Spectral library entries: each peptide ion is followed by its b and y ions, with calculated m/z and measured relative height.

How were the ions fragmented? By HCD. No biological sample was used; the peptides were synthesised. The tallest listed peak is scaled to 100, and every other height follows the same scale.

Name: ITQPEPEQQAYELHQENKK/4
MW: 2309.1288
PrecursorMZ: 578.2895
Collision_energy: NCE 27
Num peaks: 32
147.113 8 y1
215.139 16 b2
275.208 3 y2
343.198 21 b3
389.251 4 y3
392.209 5 y6^2+
440.250 9 b4
448.751 15 y7^2+
463.237 3 y11^3+
505.923 2 y12^3+
513.272 11 y8^2+
518.293 3 y4
569.293 54 b5
581.288 68 y14^3+
594.804 54 y9^2+
630.323 100 y10^2+
646.352 10 y5
656.653 23 y16^3+
666.346 5 b6
694.352 67 y11^2+
758.381 34 y12^2+
783.411 12 y6
795.388 17 b7
822.902 10 y13^2+
871.429 61 y14^2+
896.495 6 y7
923.447 5 b8
935.950 2 y15^2+
984.477 9 y16^2+
1025.537 5 y8
1188.601 4 y9
1259.638 3 y10

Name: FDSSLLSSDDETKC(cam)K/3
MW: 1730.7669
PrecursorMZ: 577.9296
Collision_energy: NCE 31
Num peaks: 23
147.113 11 y1
263.103 68 b2
307.143 19 y2
350.135 10 b3
390.681 7 y6^2+
435.238 10 y3
448.195 4 y7^2+
491.711 16 y8^2+
535.227 55 y9^2+
536.286 16 y4
550.251 2 b5
591.769 65 y10^2+
648.311 25 y11^2+
665.329 12 y5
691.827 21 y12^2+
735.343 68 y13^2+
780.356 18 y6
792.857 37 y14^2+
895.383 22 y7
982.415 44 y8
1069.447 100 y9
1182.531 37 y10
1295.615 3 y11

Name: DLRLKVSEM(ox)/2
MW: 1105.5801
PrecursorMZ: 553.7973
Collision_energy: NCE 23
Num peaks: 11
166.053 17 y1
295.096 2 y2
382.128 11 y3
385.219 2 b3
471.274 13 b8^2+
481.196 4 y4
496.284 100 y8^2+
626.398 7 b5
725.467 11 b6
812.499 4 b7
941.541 9 b8

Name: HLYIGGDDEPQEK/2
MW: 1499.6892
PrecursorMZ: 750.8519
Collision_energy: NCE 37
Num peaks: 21
147.113 6 y1
251.150 100 b2
276.155 14 y2
373.172 4 y6^2+
404.214 5 y3
414.214 29 b3
501.267 91 y4
527.298 8 b4
584.319 3 b5
630.309 10 y5
641.341 2 b6
745.336 6 y6
756.367 3 b7
860.363 1 y7
871.394 7 b8
917.385 4 y8
974.406 17 y9
1000.437 10 b9
1087.490 9 y10
1250.554 12 y11
1363.638 2 y12

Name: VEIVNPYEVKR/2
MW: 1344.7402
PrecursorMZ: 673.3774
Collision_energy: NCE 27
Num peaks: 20
175.119 10 y1
229.118 83 b2
303.214 4 y2
342.202 69 b3
396.224 4 y6^2+
402.282 6 y3
441.271 16 b4
453.246 17 y7^2+
502.780 15 y8^2+
531.325 5 y4
555.314 8 b5
559.322 34 y9^2+
623.843 11 y10^2+
694.388 5 y5
791.441 100 y6
905.484 96 y7
944.472 1 b8
1004.552 50 y8
1117.636 26 y9
1246.679 2 y10

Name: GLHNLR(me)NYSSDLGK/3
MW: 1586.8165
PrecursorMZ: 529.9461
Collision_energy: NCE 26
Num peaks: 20
147.113 11 y1
171.113 6 b2
204.134 15 y2
308.172 19 b3
317.218 49 y3
353.211 6 b6^2+
410.233 4 b7^2+
422.215 4 b4
491.764 11 b8^2+
519.277 4 y5
527.270 6 y9^2+
535.281 9 b9^2+
583.812 15 y10^2+
606.309 8 y6
636.310 100 b11^2+
640.833 83 y11^2+
692.852 13 b12^2+
709.363 83 y12^2+
721.363 21 b13^2+
883.416 4 y8

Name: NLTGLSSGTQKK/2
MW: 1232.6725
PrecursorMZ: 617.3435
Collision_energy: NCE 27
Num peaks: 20
147.113 10 y1
228.134 55 b2
275.208 5 y2
329.182 17 b3
386.203 7 b4
403.266 2 y3
424.745 3 y8^2+
453.256 5 y9^2+
499.287 8 b5
503.780 68 y10^2+
560.322 12 y11^2+
561.336 7 y5
586.320 7 b6
648.367 15 y6
673.352 1 b7
735.400 47 y7
848.484 14 y8
905.505 63 y9
1006.553 100 y10
1087.574 3 b11

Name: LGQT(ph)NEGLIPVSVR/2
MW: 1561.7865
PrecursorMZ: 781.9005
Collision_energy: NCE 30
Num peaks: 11
175.119 6 y1
361.219 9 y3
557.341 100 y5
670.425 21 y6
783.509 7 y7
840.530 38 y8
893.376 5 b8
969.573 11 y9
1006.461 4 b9
1083.616 11 y10
1264.630 3 y11